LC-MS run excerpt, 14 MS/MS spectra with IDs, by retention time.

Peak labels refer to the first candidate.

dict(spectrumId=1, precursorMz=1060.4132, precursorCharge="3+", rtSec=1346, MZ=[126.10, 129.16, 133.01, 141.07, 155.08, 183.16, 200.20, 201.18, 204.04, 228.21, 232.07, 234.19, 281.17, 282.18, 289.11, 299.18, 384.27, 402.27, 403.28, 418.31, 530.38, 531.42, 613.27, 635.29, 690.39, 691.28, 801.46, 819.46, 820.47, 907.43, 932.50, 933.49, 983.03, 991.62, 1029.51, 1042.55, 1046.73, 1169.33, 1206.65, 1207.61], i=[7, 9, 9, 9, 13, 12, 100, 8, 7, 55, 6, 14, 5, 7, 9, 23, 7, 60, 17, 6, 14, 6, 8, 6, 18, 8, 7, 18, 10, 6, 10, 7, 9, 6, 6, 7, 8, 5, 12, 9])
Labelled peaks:
129.16,y1-H2O
200.20,a2
228.21,b2
234.19,y2
281.17,b3-H2O
282.18,b3-NH3
299.18,b3
384.27,y4-H2O
402.27,y4
403.28,y4 13C
530.38,y5
531.42,y5 13C
690.39,y6
691.28,y6 13C
801.46,y7-H2O
819.46,y7
820.47,y7 13C
932.50,y8
933.49,y8 13C
991.62,y17^2
1029.51,y9-NH3
1206.65,y10
1207.61,y10 13C
Best candidate: NIAC[+57.0215]SSEM[+15.9949]C[+57.0215]EQSC[+57.0215]NGNDC[+57.0215]NLEC[+57.0215]KPASK
Match confidence: high, 90%

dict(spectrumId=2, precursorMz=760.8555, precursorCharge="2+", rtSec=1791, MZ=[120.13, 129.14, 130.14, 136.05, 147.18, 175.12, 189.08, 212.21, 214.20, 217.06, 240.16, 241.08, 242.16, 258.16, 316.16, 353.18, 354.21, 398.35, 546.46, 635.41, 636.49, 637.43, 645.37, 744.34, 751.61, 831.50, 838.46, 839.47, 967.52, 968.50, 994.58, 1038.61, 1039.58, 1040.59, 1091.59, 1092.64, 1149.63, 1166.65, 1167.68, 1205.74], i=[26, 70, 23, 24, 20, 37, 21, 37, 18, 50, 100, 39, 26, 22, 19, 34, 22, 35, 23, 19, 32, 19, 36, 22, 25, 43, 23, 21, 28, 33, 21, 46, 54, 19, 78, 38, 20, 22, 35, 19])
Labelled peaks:
129.14,y1-H2O
136.05,Y immonium
147.18,y1
189.08,a2
217.06,b2
316.16,b3
398.35,y4
546.46,y10^2
645.37,y6
744.34,y7
831.50,y8
994.58,y9
1091.59,y10
1092.64,y10 13C
1205.74,y11
Best candidate: SEVNPYSVC[+57.0215]SPGPK
Match confidence: very high, 99%

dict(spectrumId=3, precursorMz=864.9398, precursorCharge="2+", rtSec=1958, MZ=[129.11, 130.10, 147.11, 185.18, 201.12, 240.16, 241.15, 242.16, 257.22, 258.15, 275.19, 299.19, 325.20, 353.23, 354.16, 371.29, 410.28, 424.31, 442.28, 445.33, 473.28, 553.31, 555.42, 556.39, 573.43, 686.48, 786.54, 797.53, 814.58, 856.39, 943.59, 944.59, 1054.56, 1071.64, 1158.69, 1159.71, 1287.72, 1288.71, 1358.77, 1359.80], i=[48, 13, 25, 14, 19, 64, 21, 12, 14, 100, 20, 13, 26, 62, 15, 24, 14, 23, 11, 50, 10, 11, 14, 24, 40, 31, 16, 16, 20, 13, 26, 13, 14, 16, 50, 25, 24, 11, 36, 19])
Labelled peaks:
129.11,y1-H2O
147.11,y1
240.16,b2-H2O
257.22,y2-H2O
258.15,b2
275.19,y2
353.23,b3-H2O
371.29,b3
424.31,b4-H2O
442.28,b4
445.33,y4
553.31,b5-H2O
555.42,y5-H2O
556.39,y5-NH3
573.43,y5
686.48,y6
786.54,b7
797.53,y7-NH3
814.58,y7
943.59,y8
944.59,y8 13C
1054.56,y9-NH3
1071.64,y9
1158.69,y10
1159.71,y10 13C
1287.72,y11
1288.71,y11 13C
1358.77,y12
1359.80,y12 13C
Best candidate: EQIAESQEQIQGLQK
Match confidence: very high, 99%

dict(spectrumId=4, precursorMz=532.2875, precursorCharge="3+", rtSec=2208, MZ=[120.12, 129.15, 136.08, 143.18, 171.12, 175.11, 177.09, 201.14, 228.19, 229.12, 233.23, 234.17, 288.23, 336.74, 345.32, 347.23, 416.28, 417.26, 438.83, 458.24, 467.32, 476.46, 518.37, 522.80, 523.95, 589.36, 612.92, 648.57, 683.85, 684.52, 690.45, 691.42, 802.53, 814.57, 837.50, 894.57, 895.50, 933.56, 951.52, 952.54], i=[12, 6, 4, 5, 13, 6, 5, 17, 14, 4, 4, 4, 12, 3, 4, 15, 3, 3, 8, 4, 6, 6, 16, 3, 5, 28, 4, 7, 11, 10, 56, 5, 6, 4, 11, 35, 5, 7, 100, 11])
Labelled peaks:
175.11,y1
201.14,a2
612.92,y10^2
648.57,y11^2
683.85,y12^2
814.57,y7
951.52,y8 or b9
Best candidate: DLAAC[+57.0215]IHGLQNVKR
Match confidence: high, 90%

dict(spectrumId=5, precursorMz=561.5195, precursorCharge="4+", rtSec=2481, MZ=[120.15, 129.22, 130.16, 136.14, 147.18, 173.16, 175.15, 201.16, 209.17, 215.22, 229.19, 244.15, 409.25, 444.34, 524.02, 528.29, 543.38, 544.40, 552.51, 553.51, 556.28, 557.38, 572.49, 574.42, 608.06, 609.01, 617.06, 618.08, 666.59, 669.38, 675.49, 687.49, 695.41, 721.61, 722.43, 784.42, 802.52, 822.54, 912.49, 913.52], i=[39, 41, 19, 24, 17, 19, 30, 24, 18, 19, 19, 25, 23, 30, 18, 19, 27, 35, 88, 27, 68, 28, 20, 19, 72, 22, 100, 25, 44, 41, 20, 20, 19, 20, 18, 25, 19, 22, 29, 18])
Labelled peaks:
120.15,F immonium
175.15,y1
209.17,b2
409.25,b4
444.34,y4
524.02,y9^2
528.29,a5
543.38,y10-H2O^2
552.51,y10^2
556.28,b5
572.49,y5
617.06,y11^2
666.59,y12^2
669.38,b6
687.49,y6
721.61,b13^2 or y13-H2O^2
784.42,b7
802.52,y7
912.49,b8
Best candidate: AHEAFIDQVEGDEDDKGVLR
Match confidence: very high, 99%

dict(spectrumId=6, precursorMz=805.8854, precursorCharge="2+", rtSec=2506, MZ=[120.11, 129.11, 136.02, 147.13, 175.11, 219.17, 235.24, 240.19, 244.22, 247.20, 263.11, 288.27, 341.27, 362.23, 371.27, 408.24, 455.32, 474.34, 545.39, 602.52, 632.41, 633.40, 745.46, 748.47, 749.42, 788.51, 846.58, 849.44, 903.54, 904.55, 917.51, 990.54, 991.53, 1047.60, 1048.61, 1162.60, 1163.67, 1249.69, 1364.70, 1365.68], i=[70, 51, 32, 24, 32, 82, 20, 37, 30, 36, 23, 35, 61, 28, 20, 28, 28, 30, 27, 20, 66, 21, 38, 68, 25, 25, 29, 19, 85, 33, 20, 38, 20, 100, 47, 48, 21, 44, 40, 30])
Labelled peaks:
120.11,F immonium
175.11,y1
219.17,a2
247.20,b2
288.27,y2
362.23,b3
474.34,y4
545.39,y5
632.41,y6
633.40,y6 13C
745.46,y7
846.58,y8
903.54,y9
904.55,y9 13C
990.54,y10
991.53,y10 13C
1047.60,y11
1048.61,y11 13C
1162.60,y12
1163.67,y12 13C
1249.69,y13
1364.70,y14
1365.68,y14 13C
Best candidate: VFDSDGSGTISAGELR
Match confidence: very high, 99%

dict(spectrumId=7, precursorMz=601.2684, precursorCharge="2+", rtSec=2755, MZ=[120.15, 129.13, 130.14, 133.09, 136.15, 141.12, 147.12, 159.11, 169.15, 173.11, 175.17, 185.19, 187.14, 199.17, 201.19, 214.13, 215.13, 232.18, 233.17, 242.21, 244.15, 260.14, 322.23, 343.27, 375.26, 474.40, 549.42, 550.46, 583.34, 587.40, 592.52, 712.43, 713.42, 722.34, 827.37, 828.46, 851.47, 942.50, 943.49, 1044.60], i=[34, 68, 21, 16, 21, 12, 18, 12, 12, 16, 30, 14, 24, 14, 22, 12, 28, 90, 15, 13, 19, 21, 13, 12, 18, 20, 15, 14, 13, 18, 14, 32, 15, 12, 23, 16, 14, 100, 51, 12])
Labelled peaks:
120.15,F immonium
133.09,a1
136.15,Y immonium
175.17,y1
232.18,a2
242.21,b2-H2O
260.14,b2
322.23,y2
375.26,b3
549.42,y4
592.52,prec-H2O^2
712.43,y5
713.42,y5 13C
827.37,y6
828.46,y6 13C
942.50,y7
943.49,y7 13C
Best candidate: C[+57.0215]VDDYNIFR
Match confidence: very high, 99%

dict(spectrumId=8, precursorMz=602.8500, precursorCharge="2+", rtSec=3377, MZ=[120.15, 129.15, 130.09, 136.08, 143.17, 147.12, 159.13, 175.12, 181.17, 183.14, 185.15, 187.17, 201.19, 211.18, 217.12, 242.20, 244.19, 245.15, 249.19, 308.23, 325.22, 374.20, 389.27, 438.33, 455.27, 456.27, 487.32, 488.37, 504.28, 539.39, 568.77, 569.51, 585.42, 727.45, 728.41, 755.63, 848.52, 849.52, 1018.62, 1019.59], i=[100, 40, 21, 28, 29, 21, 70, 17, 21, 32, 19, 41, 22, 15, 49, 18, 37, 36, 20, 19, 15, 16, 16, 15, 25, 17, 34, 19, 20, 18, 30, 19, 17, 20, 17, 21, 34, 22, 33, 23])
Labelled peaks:
120.15,F immonium
129.15,y1-H2O
147.12,y1
159.13,a2
187.17,b2
244.19,b3
389.27,y3
488.37,y4
848.52,y8
849.52,y8 13C
1018.62,y10
1019.59,y10 13C
Best candidate: SVGLGGVFVIEK
Match confidence: very high, 99%

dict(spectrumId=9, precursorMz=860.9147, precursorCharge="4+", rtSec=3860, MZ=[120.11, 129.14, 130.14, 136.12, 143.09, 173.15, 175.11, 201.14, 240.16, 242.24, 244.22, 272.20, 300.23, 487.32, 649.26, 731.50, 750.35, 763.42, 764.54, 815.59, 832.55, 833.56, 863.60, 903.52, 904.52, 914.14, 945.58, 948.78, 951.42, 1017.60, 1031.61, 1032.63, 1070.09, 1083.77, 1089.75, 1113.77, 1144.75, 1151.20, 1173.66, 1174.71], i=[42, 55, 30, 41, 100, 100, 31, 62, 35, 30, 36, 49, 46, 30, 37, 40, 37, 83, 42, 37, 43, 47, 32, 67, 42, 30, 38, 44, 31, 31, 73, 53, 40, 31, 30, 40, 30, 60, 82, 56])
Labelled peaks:
136.12,Y immonium
173.15,a2
175.11,y1
201.14,b2
244.22,y4^2
487.32,y4
731.50,y6
832.55,y7
903.52,y8
904.52,y8 13C
1031.61,y9
1032.63,y9 13C
1070.09,y18^2
1089.75,b28^3
1144.75,y10
Best candidate: SLEQQLAEM[+15.9949]KQSYEELEDELQATEDAKLR
Match confidence: high, 90%

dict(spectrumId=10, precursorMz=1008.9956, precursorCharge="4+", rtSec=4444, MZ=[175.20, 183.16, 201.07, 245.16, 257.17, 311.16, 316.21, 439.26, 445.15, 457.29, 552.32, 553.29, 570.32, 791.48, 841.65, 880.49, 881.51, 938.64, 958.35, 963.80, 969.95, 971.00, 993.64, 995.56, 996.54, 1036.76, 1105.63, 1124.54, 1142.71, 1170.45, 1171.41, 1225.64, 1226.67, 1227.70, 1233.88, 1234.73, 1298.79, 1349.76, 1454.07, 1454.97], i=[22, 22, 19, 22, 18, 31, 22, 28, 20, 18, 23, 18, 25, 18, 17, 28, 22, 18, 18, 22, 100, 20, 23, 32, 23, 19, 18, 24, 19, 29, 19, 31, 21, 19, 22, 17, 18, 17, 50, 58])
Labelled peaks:
175.20,y1
183.16,b2-H2O
201.07,b2
311.16,b3-H2O
439.26,b4-H2O
457.29,b4
552.32,b5-H2O
570.32,b5
791.48,y6
938.64,y7
969.95,b17^2
995.56,y8
996.54,y8 13C
1124.54,y9
1225.64,y10
1226.67,y10 13C
1233.88,y20^2
1454.07,y24^2
1454.97,b25^2
Best candidate: EAQQLIDEAEPLTEEEIEEKEQLLTEGFTNWSKR
Match confidence: high, 90%

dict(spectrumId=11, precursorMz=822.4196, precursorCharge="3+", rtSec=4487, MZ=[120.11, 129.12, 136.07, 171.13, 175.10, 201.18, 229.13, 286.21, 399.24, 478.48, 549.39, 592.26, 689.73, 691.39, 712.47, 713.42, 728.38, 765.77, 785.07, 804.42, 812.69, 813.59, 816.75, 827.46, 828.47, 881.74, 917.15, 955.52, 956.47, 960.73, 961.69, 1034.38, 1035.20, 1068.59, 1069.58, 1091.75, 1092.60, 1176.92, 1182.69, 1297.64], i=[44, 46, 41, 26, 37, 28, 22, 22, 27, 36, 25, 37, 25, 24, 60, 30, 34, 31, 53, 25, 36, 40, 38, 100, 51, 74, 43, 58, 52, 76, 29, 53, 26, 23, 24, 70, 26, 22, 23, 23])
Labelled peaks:
120.11,F immonium
136.07,Y immonium
171.13,b2
175.10,y1
286.21,y2-NH3
399.24,b4
549.39,y4
712.47,y5
713.42,y5 13C
728.38,y18^3
765.77,y19^3
785.07,y20^3
812.69,y13^2
816.75,prec-H2O^3
827.46,y6
828.47,y6 13C
881.74,y14^2
917.15,y15^2
955.52,y7
960.73,y16^2
1034.38,y17^2
1068.59,y8
1069.58,b10
1091.75,y18^2
1176.92,y20^2
1182.69,y9
1297.64,y10
Best candidate: LGLDFSAHDIVDNLKDYFVQR
Match confidence: very high, 99%

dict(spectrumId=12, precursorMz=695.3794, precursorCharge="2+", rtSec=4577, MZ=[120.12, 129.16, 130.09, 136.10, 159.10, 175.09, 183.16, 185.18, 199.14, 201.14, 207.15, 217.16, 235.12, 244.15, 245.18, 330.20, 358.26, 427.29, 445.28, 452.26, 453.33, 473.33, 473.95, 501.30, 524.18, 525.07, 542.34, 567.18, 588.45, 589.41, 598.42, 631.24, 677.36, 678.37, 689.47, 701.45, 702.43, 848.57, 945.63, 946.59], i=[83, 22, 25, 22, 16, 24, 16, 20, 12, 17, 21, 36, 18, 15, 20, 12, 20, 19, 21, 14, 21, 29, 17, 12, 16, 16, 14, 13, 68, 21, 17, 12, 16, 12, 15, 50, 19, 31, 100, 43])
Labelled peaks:
120.12,F immonium
175.09,y1
183.16,a2
330.20,a3
358.26,b3
427.29,b4-H2O
445.28,b4
473.33,y8^2
501.30,y4
542.34,b5
588.45,y5
589.41,y5 13C
689.47,b6
701.45,y6
702.43,y6 13C
848.57,y7
945.63,y8
946.59,y8 13C
Best candidate: [-17.0265]-QVFSPFISQVVR
Match confidence: very high, 99%

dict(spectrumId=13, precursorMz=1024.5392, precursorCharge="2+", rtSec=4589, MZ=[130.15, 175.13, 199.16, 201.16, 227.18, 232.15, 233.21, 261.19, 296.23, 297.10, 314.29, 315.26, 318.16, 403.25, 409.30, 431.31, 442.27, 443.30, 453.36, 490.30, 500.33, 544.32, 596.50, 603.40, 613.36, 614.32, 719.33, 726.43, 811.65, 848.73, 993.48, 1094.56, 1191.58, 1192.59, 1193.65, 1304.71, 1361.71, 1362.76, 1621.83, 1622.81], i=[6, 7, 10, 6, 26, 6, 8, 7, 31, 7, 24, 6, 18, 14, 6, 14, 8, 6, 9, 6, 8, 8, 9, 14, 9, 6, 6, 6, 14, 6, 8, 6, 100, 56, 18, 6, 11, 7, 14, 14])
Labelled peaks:
175.13,y1
199.16,a2
227.18,b2
232.15,y2
296.23,b3-H2O
314.29,b3
409.30,b4-H2O
490.30,y4
596.50,y10^2
603.40,y5
726.43,b7-H2O
811.65,y14^2
993.48,y8
1094.56,y9
1191.58,y10
1192.59,y10 13C
1304.71,y11
1361.71,y12
1362.76,y12 13C
1621.83,y14
1622.81,y14 13C
Best candidate: LLSLPYGLPTFQDIEEGR
Match confidence: very high, 99%

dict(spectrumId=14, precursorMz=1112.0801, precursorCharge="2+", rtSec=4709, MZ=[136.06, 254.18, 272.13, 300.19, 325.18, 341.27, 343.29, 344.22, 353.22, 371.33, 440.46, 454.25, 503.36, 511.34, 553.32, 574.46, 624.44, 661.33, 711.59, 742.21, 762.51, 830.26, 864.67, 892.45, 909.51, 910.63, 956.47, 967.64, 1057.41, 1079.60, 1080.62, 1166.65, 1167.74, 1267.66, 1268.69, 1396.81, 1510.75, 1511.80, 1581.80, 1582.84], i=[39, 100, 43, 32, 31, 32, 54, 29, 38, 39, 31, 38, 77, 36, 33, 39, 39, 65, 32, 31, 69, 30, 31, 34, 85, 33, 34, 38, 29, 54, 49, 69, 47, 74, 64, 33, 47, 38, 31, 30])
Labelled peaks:
254.18,b3-H2O
272.13,b3
343.29,a4
353.22,b4-H2O
371.33,b4
503.36,y5
511.34,b6-H2O
574.46,y6
624.44,b7-H2O
661.33,y7
762.51,y8
909.51,y9
910.63,y9 13C
956.47,b10
1057.41,b11
1079.60,y11
1166.65,y12
1167.74,y12 13C
1267.66,y13
1268.69,y13 13C
1396.81,y14
1510.75,y15
1511.80,y15 13C
1581.80,y16
1582.84,y16 13C
Best candidate: ASLVASLANETSGLFTSAGDALK
Match confidence: very high, 99%

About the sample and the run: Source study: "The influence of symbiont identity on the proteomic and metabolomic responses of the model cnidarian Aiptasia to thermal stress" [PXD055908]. Source species: Exaiptasia diaphana. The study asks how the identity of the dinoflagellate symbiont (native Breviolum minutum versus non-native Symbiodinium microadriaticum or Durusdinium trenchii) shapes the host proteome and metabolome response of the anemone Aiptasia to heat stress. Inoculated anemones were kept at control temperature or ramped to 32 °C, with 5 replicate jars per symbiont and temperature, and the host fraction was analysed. Sample details: material: host tissue fraction (symbionts removed). The enzyme used for digestion was trypsin. Instrument and fragmentation method: Orbitrap Fusion Lumos, HCD. Fragment m/z values are accurate only to about 0.5.